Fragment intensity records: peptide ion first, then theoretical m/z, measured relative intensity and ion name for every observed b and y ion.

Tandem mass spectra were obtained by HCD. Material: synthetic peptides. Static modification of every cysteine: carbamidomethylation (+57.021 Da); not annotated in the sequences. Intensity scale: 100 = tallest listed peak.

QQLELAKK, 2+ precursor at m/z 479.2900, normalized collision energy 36
147.113/100 = y1
257.124/16 = b2
275.208/70 = y2
346.245/48 = y3
370.208/5 = b3
459.329/51 = y4
588.372/43 = y5
701.456/45 = y6
811.467/7 = b7

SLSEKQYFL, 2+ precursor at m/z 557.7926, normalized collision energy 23
132.102/32 = y1
201.123/39 = b2
279.170/29 = y2
288.155/4 = b3
418.711/9 = b7++
457.735/7 = y7++
492.245/12 = b8++
514.277/3 = y8++
545.293/4 = b5
673.352/12 = b6
698.387/6 = y5
827.430/7 = y6
836.415/57 = b7
914.462/100 = y7
983.483/45 = b8

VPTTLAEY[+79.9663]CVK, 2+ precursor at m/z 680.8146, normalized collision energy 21
147.113/9 = y1
197.128/10 = b2
298.176/9 = b3
399.224/10 = b4
406.212/2 = y3
481.706/1 = y7++
512.308/21 = b5
582.754/12 = y9++
583.345/7 = b6
631.280/100 = y10++
649.242/8 = y4
712.388/3 = b7
778.284/15 = y5
849.321/47 = y6
962.405/17 = y7
1063.453/13 = y8
1115.448/2 = b9
1164.501/19 = y9
1214.516/6 = b10

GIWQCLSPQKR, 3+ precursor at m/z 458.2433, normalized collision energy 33
171.113/28 = b2
175.119/31 = y1
264.666/22 = y4++
303.214/9 = y2
308.182/16 = y5++
357.192/1 = b3
364.724/5 = y6++
431.272/10 = y3
444.740/43 = y7++
508.769/31 = y8++
528.325/96 = y4
601.809/57 = y9++
615.357/83 = y5
728.441/49 = y6
888.472/100 = y7
1016.531/10 = y8

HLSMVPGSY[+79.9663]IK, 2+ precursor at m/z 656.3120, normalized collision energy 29
147.113/6 = y1
251.150/72 = b2
260.197/3 = y2
338.182/8 = b3
469.223/9 = b4
503.227/3 = y3
568.291/32 = b5
590.259/3 = y4
744.333/100 = y6
843.401/9 = y7
974.442/9 = y8
1052.427/6 = b9
1061.474/75 = y9
1165.511/4 = b10
1174.558/16 = y10

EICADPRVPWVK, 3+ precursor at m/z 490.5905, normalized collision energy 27
147.113/4 = y1
243.134/1 = b2
246.181/2 = y2
441.271/100 = y7++
498.785/2 = y8++
534.303/8 = y9++
589.229/1 = b5
614.319/21 = y10++
881.536/1 = y7

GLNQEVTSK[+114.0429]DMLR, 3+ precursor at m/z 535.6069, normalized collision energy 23
171.113/16 = b2
175.119/3 = y1
285.156/4 = b3
288.203/2 = y2
388.708/6 = y5++
413.214/3 = b4
419.243/4 = y3
432.224/11 = y6++
482.748/23 = y7++
532.282/8 = y8++
534.270/12 = y4
536.275/46 = b9++
542.257/4 = b5
596.803/9 = y9++
641.325/4 = b6
660.832/12 = y10++
717.854/100 = y11++
742.373/2 = b7
776.408/3 = y5
863.440/5 = y6
964.488/7 = y7
1063.556/3 = y8
1192.599/3 = y9

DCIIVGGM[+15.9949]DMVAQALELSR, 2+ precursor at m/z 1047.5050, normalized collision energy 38
175.119/14 = y1
262.151/9 = y2
276.065/100 = b2
375.235/15 = y3
389.149/71 = b3
502.233/13 = b4
504.278/9 = y4
617.362/8 = y5
688.399/13 = y6
816.457/10 = y7
887.495/29 = y8
986.563/14 = y9
1117.603/21 = y10
1232.630/11 = y11
1493.709/7 = y14

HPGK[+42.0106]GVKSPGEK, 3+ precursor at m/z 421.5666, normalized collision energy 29
147.113/15 = y1
215.618/2 = y4++
231.627/2 = b4++
235.119/17 = b2
259.134/1 = y5++
260.137/1 = b5++
276.155/2 = y2
323.182/2 = y6++
333.177/4 = y3
401.227/1 = y8++
417.235/3 = b8++
430.230/22 = y4
462.246/2 = b4
486.280/6 = y9++
494.272/3 = b10++
514.790/16 = y10++
517.262/16 = y5
519.267/6 = b5
558.793/5 = b11++
563.317/100 = y11++
618.336/8 = b6
645.357/8 = y6
744.425/2 = y7
746.431/1 = b7
801.446/9 = y8
971.552/2 = y9
1028.573/4 = y10